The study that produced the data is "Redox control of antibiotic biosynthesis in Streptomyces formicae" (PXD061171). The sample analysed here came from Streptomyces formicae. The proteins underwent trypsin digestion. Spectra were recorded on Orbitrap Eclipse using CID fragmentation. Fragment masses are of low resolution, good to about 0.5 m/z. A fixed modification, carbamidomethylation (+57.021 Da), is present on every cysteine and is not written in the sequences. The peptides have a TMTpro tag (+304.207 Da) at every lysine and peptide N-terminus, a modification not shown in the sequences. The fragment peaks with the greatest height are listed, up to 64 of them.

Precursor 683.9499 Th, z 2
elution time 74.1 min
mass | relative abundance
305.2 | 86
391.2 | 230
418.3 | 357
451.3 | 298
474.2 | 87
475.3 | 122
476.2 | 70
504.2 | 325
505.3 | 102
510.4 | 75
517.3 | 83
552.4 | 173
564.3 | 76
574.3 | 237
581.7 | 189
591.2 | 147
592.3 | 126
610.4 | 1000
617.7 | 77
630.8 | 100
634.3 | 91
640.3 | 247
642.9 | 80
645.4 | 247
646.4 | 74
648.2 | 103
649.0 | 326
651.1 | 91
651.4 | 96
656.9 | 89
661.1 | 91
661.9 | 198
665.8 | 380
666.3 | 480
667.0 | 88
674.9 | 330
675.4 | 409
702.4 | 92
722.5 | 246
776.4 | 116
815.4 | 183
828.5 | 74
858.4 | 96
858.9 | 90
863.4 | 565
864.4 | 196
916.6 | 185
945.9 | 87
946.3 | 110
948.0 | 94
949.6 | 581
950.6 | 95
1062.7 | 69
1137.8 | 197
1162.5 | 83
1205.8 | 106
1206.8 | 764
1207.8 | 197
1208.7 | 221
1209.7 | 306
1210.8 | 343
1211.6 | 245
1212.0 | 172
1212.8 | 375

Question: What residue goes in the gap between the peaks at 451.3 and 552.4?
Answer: Spacing 101.1 -> threonine (T), residue mass 101.0.

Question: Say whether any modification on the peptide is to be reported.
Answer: No, none to report.

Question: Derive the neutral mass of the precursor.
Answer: 1365.885 Da, obtained as 2 × (m/z − 1.00728).

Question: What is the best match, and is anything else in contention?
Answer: LGGLGLTK [0.99]

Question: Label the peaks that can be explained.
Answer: 451.3 is y1, 552.4 is y2, 722.5 is y4, 949.6 is y7, 418.3 is b1, 475.3 is b2, 645.4 is b4, 702.4 is b5, 815.4 is b6, 916.6 is b7, 504.2 is a3, 674.9 is p-H2O 2+, 646.4 is b4 isotope, 950.6 is y7 isotope

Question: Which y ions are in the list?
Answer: y1, y2, y4 and y7.

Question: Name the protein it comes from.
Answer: Putative integral membrane protein (KY5_3875, A0A291QBP8), residues 483 to 490.